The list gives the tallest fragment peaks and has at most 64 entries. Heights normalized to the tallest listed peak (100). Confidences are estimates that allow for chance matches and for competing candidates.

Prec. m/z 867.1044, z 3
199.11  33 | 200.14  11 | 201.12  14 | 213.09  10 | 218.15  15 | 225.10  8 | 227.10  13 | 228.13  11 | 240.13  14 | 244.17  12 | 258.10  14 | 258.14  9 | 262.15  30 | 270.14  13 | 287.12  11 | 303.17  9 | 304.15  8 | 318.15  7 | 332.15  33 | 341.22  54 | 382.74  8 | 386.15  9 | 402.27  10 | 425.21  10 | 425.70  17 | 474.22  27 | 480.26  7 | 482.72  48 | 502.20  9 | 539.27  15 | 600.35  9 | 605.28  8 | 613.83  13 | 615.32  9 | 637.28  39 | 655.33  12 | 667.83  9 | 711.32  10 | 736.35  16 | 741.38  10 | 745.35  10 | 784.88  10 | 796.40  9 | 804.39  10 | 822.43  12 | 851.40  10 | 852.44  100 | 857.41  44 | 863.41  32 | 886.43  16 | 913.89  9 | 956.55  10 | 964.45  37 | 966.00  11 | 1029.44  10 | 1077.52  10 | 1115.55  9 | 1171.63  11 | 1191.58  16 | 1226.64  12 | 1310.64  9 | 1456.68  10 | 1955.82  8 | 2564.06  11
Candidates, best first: {"(+57.02)-HHAAYVNNLNVTEEKYQEALAK": "low", "HH(+57.02)AAYVNNLNVTEEKYQEALAK": "very low", "H(+57.02)HAAYVNNLNVTEEKYQEALAK": "very low"}
Same sequence; the site is what is uncertain.
Observed mass: 2598.291 Da
Interpreted peaks (first sequence): 200.14 (y2-18); 201.12 (y2-17); 218.15 (y2); 304.15 (a2); 332.15 (b2); 402.27 (y4); 425.70 (b7^2); 474.22 (b4); 482.72 (b8^2); 539.27 (b9^2); 637.28 (b5); 655.33 (y11^2); 736.35 (b6); 822.43 (y7); 964.45 (b8); 1077.52 (b9); 1191.58 (b10)

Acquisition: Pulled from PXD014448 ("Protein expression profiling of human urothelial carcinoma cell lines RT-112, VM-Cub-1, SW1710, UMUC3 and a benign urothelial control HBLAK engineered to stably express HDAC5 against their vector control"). The specimen is from Homo sapiens. Proteins were subjected to digestion with trypsin. Instrument used: Q Exactive. Fragmentation used: HCD.